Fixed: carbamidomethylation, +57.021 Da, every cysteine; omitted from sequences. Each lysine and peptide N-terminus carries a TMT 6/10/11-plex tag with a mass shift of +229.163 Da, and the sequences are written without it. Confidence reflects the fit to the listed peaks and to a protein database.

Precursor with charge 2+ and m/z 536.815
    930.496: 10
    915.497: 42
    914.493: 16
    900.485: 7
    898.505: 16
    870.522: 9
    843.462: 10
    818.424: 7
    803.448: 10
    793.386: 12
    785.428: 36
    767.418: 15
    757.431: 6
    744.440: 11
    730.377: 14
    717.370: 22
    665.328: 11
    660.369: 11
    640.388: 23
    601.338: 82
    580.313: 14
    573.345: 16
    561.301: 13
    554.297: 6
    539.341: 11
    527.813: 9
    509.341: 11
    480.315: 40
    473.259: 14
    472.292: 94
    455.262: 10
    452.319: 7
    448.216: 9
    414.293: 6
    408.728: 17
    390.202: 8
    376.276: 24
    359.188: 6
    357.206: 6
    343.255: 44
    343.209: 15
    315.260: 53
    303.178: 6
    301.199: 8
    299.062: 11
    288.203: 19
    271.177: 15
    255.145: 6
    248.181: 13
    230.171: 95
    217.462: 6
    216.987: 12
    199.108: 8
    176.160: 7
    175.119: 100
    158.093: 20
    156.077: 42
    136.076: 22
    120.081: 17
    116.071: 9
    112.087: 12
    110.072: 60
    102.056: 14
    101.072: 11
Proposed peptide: LEEPSLR (prob. 90%)
Chemical formula: C44[13C]4H82N11[15N]O15; Calculated mass: 1071.6127 Da; Taxon: Rattus norvegicus; Precursor neutral mass: 1071.615 Da; Residues the ladder does not order: P4-S5
Ions assigned: y1 at 175.119 | y2 at 288.203 | y6 at 730.377 | b1 at 343.255 | b2 at 472.292 | b3 at 601.338 | b5 at 785.428 | b6 at 898.505 | y1-NH3 at 158.093 | y2-NH3 at 271.177 | y4-NH3 at 455.262 | b5-H2O at 767.418 | a1 at 315.260 | a3 at 573.345 | a5 at 757.431 | p-H2O^2 at 527.813 | immonium E at 102.056 | immonium R-NH3 at 112.087 | intact tag at 230.171

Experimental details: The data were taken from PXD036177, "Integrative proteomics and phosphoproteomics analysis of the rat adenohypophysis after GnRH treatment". The sample analysed here came from Rattus norvegicus. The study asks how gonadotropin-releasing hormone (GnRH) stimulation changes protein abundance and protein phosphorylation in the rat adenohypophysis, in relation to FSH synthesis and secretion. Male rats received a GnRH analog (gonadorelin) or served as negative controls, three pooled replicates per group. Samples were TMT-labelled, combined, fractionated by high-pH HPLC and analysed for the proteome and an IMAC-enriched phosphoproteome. Sample details: material: adenohypophysis; multiplexed conditions: negative control and GnRH (gonadorelin) treated. The peptides come from proteins digested with trypsin. These are HCD spectra acquired on Q Exactive HF.